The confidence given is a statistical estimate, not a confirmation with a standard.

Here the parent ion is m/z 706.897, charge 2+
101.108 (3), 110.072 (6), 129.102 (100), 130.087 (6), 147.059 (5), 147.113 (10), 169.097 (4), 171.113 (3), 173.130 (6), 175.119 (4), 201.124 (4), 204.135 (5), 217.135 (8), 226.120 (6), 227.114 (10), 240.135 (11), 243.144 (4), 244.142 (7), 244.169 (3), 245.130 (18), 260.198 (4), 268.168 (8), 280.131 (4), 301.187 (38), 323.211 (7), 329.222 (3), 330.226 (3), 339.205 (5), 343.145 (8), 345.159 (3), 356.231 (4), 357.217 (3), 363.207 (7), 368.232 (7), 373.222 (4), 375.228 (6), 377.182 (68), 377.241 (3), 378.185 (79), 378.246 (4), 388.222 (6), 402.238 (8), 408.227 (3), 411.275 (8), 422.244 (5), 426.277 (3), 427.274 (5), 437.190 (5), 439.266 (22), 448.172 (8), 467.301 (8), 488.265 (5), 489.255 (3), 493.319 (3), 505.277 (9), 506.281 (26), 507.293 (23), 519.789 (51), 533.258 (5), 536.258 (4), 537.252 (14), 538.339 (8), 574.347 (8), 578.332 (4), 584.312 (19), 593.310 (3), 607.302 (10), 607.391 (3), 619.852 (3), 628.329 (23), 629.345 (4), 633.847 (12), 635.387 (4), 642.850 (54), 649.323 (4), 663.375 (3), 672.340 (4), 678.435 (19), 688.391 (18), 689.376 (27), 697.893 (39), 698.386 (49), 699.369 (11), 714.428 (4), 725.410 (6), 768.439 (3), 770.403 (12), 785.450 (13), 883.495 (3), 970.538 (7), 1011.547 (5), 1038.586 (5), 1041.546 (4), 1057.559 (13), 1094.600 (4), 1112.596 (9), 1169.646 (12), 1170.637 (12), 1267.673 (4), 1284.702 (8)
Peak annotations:
y1 +K 147.113
y2 +G 204.135
y3 +P 301.187
y4 +T 402.238
y6 +PE 628.329
y7 +A 699.369
y8 +A 770.403
y9 +L 883.495
y10 +S 970.538
y11 +S 1057.559
y12 +L 1170.637
y13 +N 1284.702
y13++ 642.850
b2 +KN 243.144
b3 +L 356.231
b7 714.428
b8 +A 785.450
b10 +PE 1011.547
b10++ 506.281
b11 +T 1112.596
b13++ +PG 633.847
y1-H2O 129.102
y1-NH3 130.087
y13-NH3 1267.673
b2-NH3 226.120
b3-NH3 339.205
b8-NH3 768.439
b11-H2O 1094.600
a1 101.108
parent-H2O++ 697.893
parent-NH3++ 698.386
int. AAP 240.135
Matches: {"KNLSSLAAPETPGK": 0.90}
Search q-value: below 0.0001
Protein's organism: Akkermansia muciniphila

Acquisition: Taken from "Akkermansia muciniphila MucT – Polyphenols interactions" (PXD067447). This one is from Akkermansia muciniphila ATCC BAA-835. Conditions of this sample: strain: MucT (ATCC BAA-835); material: cells; medium: basal medium; treatment: vehicle control; time: 12 h. Proteolysis was carried out with trypsin. Recorded with HCD fragmentation (instrument: Orbitrap Exploris 480).